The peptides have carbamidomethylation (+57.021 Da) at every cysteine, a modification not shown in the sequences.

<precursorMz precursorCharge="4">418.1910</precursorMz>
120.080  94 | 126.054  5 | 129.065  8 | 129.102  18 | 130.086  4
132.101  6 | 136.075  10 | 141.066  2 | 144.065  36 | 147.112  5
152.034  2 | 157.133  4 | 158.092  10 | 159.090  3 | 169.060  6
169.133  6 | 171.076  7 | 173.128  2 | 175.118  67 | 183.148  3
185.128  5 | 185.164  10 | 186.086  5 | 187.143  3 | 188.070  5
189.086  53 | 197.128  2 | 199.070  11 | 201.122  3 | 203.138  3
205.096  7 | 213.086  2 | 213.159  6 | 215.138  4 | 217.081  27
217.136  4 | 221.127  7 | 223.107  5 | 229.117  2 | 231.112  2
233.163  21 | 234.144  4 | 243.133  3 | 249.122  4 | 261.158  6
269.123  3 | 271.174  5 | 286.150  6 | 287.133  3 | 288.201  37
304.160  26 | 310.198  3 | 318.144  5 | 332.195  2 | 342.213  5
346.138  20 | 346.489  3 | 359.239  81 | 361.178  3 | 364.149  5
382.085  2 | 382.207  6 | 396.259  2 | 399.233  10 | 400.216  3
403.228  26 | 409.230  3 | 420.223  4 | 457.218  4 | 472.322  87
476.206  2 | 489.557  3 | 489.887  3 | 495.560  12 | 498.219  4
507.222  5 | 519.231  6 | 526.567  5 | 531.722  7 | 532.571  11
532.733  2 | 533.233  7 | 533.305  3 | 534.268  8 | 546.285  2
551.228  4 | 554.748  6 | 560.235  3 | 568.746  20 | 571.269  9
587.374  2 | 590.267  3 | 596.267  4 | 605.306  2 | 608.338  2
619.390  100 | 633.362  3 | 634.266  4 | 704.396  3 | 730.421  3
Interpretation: GQDDLKEQLAMVER and a calcium ion in place of two protons (+37.947 Da), position not fixed by the fragments
Posterior probability: 0.90
Organism: Mus musculus
Fragment assignments: y(1) +R = 175.118 | y(2) +E = 304.160 | y(3) +V = 403.228 | y(4) +M = 534.268 | y(5) +A = 605.306 | y(8)^2 +E(ca)QL = 507.222 | y(9)^2 +K = 571.269 | y(11)^3 +DL = 457.218 | y(12)^3 +D = 495.560 | b(2) +GQ = 186.086 | b(9)^2 = 533.233 | b(10)^2 +A = 568.746 | b(11)^2 +M = 634.266 | y(2)-H2O = 286.150 | y(2)-NH3 = 287.133 | y(8)-H2O^2 = 498.219 | b(2)-NH3 = 169.060 | b(10)-NH3^2 = 560.235 | a(2) = 158.092

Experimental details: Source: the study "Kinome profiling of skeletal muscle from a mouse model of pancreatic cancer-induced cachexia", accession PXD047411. The sample was obtained from Mus musculus. The protease used was trypsin. Acquired on Q Exactive HF with HCD.